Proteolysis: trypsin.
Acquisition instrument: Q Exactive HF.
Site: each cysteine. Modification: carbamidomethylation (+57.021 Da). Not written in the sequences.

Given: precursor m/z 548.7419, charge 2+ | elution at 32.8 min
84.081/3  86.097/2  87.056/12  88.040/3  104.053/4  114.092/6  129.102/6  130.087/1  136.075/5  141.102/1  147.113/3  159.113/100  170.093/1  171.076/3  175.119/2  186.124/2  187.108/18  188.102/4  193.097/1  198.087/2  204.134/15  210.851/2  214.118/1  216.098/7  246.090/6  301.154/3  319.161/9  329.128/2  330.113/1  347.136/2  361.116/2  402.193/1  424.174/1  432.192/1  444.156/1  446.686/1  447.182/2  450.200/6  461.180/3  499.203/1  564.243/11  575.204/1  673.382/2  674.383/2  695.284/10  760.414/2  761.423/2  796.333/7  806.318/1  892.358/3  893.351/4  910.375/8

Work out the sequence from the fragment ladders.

The precursor sits at m/z 548.7419 with charge 2+, so the neutral mass is 1095.469 Da.

Stepping through the y ions from the C-terminus, beginning from water plus a proton (19.018):
y1 147.113: +128.095 = K
y2 204.134: +57.021 = G
y3 319.161: +115.027 = D
y4 450.200: +131.039 = M
y5 564.243: +114.043 = N
y6 695.284: +131.041 = M
y7 796.333: +101.049 = T
y8 910.375: +114.042 = N
Interval from the last y ion to the full peptide (MH+): 186.10 = possibly S + V

Stepping through the b ions from the N-terminus, beginning from a proton (1.007):
b2 187.108: +186.101 = possibly S + V
b3 301.154: +114.046 = N
b4 402.193: +101.039 = T
b ion 893.351: +491.158 = unidentified residues
Last b -> MH+ - H2O (whole peptide): 185.11 = possibly G + K

What the steps support is [186.101]NTMNMDGK; they leave the rest open.

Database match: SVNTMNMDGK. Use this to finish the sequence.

186.101: SV, 186.100 by calculation
The whole peptide comes to 1095.469 Da, against 1095.469 measured.

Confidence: almost certain, 99%
Labelled peaks:
a2: 159.113
b2: 187.108
y2: 204.134
N immonium: 87.056
y5: 564.243
y6: 695.284
y3: 319.161
y8: 910.375
int(NT): 216.098
y7: 796.333
y4: 450.200
y1-H2O: 129.102
int(MN): 246.090
int(NT-CO): 188.102
b8: 893.351
M immonium: 104.053
K-NH3 immonium: 84.081
b3: 301.154
int(NTMN): 461.180
D immonium: 88.040
y1: 147.113
y8-H2O: 892.358
int(NTM): 347.136
int(NTM-H2O): 329.128
int(NT-H2O): 198.087
int(NMD): 361.116
y2-H2O: 186.124
y8-NH3++: 447.182
y8-H2O++: 446.686
y4-H2O: 432.192
int(VN): 214.118
b4: 402.193
y1-NH3: 130.087